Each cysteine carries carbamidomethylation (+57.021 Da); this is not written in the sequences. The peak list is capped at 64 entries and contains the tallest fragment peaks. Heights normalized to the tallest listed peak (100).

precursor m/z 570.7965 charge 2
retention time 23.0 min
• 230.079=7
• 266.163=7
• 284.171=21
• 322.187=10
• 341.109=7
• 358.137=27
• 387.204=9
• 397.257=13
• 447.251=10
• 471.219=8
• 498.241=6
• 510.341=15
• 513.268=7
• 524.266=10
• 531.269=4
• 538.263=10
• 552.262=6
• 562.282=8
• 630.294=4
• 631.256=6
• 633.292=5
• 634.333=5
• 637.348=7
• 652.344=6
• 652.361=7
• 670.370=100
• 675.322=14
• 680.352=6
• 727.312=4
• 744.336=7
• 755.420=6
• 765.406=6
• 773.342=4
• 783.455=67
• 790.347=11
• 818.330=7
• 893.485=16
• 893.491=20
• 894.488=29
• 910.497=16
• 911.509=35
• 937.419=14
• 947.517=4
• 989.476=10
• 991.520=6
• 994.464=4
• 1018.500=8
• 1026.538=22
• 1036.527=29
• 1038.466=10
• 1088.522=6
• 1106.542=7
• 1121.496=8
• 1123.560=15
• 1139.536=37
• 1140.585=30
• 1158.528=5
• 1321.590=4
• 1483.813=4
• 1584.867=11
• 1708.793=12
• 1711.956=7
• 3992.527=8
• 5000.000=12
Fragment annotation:
- 230.079: b2
- 266.163: y2-H2O
- 284.171: y2
- 341.109: b3-NH3
- 358.137: b3
- 387.204: internal ICL
- 397.257: y3
- 471.219: b4
- 510.341: y4
- 524.266: internal CLIH
- 562.282: precursor-NH3++
- 631.256: b5
- 670.370: y5
- 727.312: b6-NH3
- 744.336: b6
- 783.455: y6
- 894.488: y7-NH3
- 911.509: y7
- 994.464: b8
- 1026.538: y8
- 1140.585: precursor
Candidates, best first: {"NDQICLIHK": "almost certain"}
Modified residues: only the fixed ones
Chemical formula: C48H81N15O15S
Mass error: +2.4 ppm
Explained intensity: 51%

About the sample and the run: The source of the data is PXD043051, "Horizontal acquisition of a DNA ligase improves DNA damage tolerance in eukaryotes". Sample: Adineta vaga. Experimental condition: material: whole animal soluble protein extract. For digestion, trypsin was used. For these measurements the instrument was timsTOF Pro.